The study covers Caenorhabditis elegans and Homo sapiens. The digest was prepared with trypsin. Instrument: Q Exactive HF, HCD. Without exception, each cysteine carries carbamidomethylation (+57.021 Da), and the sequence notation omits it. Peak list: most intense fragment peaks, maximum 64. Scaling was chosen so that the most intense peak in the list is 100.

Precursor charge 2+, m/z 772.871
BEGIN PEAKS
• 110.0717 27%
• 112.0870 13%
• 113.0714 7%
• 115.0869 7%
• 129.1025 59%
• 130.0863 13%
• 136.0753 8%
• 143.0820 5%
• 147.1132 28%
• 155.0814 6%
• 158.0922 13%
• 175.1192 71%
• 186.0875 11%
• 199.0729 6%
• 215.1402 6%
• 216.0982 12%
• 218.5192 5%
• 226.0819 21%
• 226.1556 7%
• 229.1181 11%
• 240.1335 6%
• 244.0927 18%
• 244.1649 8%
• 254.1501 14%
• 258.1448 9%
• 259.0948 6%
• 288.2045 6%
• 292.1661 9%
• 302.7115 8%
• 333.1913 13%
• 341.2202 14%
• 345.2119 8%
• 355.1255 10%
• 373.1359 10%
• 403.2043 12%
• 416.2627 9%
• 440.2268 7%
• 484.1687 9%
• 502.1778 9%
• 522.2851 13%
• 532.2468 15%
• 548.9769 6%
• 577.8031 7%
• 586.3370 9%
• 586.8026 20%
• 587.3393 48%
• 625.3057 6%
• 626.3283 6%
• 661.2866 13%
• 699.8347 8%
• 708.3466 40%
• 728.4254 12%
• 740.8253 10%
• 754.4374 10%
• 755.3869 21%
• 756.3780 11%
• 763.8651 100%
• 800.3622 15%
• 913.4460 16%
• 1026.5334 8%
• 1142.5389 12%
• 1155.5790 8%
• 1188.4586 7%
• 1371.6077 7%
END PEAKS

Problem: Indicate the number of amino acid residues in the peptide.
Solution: Length: 12 residues.

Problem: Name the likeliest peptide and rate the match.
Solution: {"ENEELIREENNR": "99%"}

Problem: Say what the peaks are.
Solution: 175.1192 y1, 403.2043 y3, 532.2468 y4, 661.2866 y5, 522.2851 y8²⁺, 586.8026 y9²⁺, 708.3466 y11²⁺, 244.0927 b2, 373.1359 b3, 502.1778 b4, 1142.5389 b9, 158.0922 y1-NH3, 800.3622 y6-NH3, 913.4460 y7-NH3, 1026.5334 y8-NH3, 1155.5790 y9-NH3, 577.8031 y9-H2O²⁺, 699.8347 y11-NH3²⁺, 226.0819 b2-H2O, 355.1255 b3-H2O, 484.1687 b4-H2O, 216.0982 a2, 763.8651 parent-H2O²⁺, 259.0948 int(EE), 112.0870 imm. R-NH3

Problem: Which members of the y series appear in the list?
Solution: y1, y3, y4, y5, y8, y9 and y11.